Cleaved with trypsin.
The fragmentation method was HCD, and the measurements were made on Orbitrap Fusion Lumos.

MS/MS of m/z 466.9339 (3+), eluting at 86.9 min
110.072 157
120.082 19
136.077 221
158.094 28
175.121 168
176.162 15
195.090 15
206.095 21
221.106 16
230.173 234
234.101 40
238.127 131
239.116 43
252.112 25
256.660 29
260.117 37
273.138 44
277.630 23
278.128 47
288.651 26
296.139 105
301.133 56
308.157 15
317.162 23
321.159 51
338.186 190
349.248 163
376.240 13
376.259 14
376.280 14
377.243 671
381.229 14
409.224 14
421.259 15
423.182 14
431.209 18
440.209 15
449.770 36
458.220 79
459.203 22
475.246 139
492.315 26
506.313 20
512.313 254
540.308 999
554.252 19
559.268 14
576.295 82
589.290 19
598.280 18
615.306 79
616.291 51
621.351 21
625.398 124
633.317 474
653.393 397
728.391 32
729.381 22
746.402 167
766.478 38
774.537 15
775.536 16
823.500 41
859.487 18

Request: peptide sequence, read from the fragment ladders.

For the precursor at m/z 466.9339 in charge state 3+, the neutral mass is 1397.780 Da.

Stepping through the y ions from the C-terminus, beginning from water plus a proton (19.018):
y1 175.121: +156.103 = R
y2 338.186: +163.065 = Y
y3 475.246: +137.060 = H
y4 576.295: +101.049 = T
y5 633.317: +57.022 = G
y6 746.402: +113.085 = L/I
y7 859.487: +113.085 = L/I
Going from the last y ion to the whole peptide (MH+): 539.30 = possibly F + Y, after taking off the terminal +229.16

b ladder (N-terminus first), start = proton (1.007):
b1 377.243: +376.236 = F with the terminal +229.16
b2 540.308: +163.065 = Y
b3 653.393: +113.085 = L/I
b4 766.478: +113.085 = L/I
b5 823.500: +57.022 = G

We match the spectrum to (+229.16)-FYLLGTHYR, calculated mass 1397.766 Da. Caveat: nothing in these steps tells L from I.

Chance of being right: 99%
Ion assignments:
110.072: imm H
120.082: imm F
136.077: imm Y
158.094: y1-NH3
175.121: y1
221.106: internal TH-H2O
230.173: cleaved tag
238.127: y3(2+)
239.116: internal TH
273.138: internal HY-CO
278.128: internal GTH-H2O
288.651: y4(2+)
296.139: internal GTH
301.133: internal HY
308.157: y5-H2O(2+)
317.162: y5(2+)
321.159: y2-NH3
338.186: y2
349.248: a1
377.243: b1
409.224: internal LGTH
458.220: y3-NH3
459.203: internal GTHY
475.246: y3
512.313: a2
540.308: b2
559.268: y4-NH3
576.295: y4
615.306: y5-H2O
616.291: y5-NH3
625.398: a3
633.317: y5
653.393: b3
728.391: y6-H2O
729.381: y6-NH3
746.402: y6
766.478: b4
823.500: b5
859.487: y7